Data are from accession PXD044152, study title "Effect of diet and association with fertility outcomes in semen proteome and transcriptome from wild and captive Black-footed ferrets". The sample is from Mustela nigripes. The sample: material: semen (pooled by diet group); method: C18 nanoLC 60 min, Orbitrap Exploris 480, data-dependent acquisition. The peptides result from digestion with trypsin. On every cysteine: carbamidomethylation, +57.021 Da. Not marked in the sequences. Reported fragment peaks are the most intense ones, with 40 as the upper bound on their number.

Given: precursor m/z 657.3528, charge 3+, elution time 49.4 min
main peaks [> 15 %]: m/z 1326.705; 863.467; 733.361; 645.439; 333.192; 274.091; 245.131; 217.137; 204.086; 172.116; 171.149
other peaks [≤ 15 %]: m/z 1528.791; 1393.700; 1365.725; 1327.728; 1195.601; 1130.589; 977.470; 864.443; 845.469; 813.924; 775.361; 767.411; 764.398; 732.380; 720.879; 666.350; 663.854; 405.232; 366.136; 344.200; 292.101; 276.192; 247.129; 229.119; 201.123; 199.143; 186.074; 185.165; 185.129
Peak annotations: 333.192: y(2) +WK | 666.350: y(5) +YVA | 767.411: y(6) +T | 1130.589: y(9) +D(na)IL | 1326.705: y(11) +PV | 663.854: y(11)++ | 720.879: y(12)++ +N | 764.398: y(13)++ +S | 813.924: y(14)++ +V | 863.467: y(15)++ +V | 245.131: b(2) +MI | 344.200: b(3) +V | 977.470: b(9) | 217.137: a(2) | 171.149: internal VV-CO | 199.143: internal VV
Plausible peptides:
#1 MIVVSNPVDILTYVAWK, carrying a sodium ion in place of a proton (+21.982 Da) at an undetermined site (very likely, 90%)
Neutral mass: 1969.037 Da